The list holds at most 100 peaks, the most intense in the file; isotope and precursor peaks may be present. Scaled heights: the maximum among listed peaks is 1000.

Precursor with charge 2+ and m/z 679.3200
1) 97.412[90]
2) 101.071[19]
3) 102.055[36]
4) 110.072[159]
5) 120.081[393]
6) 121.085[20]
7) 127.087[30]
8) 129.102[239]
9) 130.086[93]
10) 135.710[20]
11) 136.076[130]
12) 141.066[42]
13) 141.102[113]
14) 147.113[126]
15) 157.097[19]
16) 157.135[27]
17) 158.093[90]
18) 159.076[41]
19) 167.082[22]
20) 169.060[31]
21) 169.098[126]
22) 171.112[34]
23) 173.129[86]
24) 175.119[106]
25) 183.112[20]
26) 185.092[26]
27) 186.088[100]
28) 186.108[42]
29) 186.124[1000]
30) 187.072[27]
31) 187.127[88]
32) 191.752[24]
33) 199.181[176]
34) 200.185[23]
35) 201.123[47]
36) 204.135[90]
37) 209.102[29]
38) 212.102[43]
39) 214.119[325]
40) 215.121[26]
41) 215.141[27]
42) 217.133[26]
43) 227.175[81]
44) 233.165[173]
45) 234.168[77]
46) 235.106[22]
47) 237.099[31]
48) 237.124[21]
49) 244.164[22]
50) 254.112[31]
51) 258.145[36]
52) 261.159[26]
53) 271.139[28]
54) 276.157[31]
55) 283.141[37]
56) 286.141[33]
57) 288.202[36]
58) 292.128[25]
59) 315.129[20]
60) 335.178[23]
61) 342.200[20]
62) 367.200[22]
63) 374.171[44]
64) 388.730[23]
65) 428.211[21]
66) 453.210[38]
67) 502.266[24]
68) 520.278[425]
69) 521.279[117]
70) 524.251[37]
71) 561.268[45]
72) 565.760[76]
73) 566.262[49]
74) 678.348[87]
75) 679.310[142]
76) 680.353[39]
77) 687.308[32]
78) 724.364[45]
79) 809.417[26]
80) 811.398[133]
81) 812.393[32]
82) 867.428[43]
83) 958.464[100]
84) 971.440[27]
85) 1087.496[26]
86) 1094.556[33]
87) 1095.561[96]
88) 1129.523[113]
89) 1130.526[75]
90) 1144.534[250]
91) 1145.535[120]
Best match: NVGQ[Deamidated]FSGFPFEK
Estimated confidence: 90%
Modified residues: deamidation on Q4
Molecular formula: C64H88N14O19
Calculated mass: 1356.6350 Da
Precursor error: -7.0 ppm
Bond coverage: 8 of 11
Protein's organism: Homo sapiens
Residues the ladder does not order: N1-V2, G7-F8, P9-F10
What each peak is:
102.06	E immonium
120.08	F immonium
121.09	F immonium+i
129.10	y1-H2O
130.09	y1-NH3
147.11	y1
157.10	int(VG)
159.08	int(GQ[Deamidated]-CO)
186.12	a2
187.07	int(GQ[Deamidated])
187.13	a2+i
214.12	b2
215.12	b2+i
235.11	int(FS)
254.11	b3-NH3
258.15	y2-H2O
271.14	b3
276.16	y2
286.14	int(VGQ[Deamidated])
292.13	int(FSG)
374.17	int(PFE)
502.27	y4-H2O
520.28	y4
521.28	y4+i
724.36	y6
811.40	y7
958.46	y8
1087.50	y9
1144.53	y10
1145.54	y10+i

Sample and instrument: In terms of species, the sample is from Homo sapiens. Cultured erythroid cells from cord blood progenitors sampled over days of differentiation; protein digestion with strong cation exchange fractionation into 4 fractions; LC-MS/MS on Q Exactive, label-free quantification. Conditions of this sample: material: cord blood-derived erythroid cells; fraction: SCX fraction 3; method: Q Exactive, label-free. The enzyme used for digestion was trypsin. Fragmentation = HCD.